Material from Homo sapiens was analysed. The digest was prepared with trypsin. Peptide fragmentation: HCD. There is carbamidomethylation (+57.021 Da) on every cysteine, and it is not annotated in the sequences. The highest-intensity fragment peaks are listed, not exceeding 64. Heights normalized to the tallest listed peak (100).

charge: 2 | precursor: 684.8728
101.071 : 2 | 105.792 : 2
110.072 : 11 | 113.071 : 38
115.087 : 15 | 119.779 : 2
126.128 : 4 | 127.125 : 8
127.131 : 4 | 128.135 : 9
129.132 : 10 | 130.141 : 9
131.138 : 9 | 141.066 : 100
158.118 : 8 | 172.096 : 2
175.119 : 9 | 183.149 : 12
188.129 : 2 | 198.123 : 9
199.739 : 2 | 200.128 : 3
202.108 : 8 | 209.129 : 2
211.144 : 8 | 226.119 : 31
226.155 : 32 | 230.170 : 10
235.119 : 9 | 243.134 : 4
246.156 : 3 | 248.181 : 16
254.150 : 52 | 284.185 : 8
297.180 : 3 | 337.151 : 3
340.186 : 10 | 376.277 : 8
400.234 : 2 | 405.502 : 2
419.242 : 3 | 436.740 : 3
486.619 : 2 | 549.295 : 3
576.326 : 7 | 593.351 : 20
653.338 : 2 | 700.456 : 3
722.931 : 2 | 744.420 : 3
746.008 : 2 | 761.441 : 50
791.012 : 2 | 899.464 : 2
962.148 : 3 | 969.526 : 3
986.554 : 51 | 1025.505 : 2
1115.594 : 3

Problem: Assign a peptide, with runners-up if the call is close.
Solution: (+43.01)-PLEPQPAPHLAR - 99%

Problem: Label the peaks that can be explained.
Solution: {"y1": 175.119, "y2": 246.156, "y5": 593.351, "y7": 761.441, "y9": 986.554, "y10": 1115.594, "b1": 141.066, "b2": 254.150, "y5-NH3": 576.326, "y7-NH3": 744.420, "y8-NH3²⁺": 436.740, "y9-NH3": 969.526, "y10-H2O²⁺": 549.295, "a1": 113.071, "a2": 226.155, "int(PQ-CO)": 198.123, "int(PQ)": 226.119, "int(PH)": 235.119, "int(LE)": 243.134, "int(LEP)": 340.186, "int(APHL)": 419.242, "imm Q": 101.071, "imm H": 110.072}

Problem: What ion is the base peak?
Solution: Ion: b1. m/z: 141.066. Corresponds to the first residue (P), charge 1+.

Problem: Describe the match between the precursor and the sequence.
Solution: m/z calculated: 684.8728. Resulting error: 0.0 ppm.

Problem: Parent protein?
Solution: 116 kDa U5 small nuclear ribonucleoprotein component (EFTUD2, Q15029), residues 920 to 931.

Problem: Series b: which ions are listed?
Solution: b1 and b2.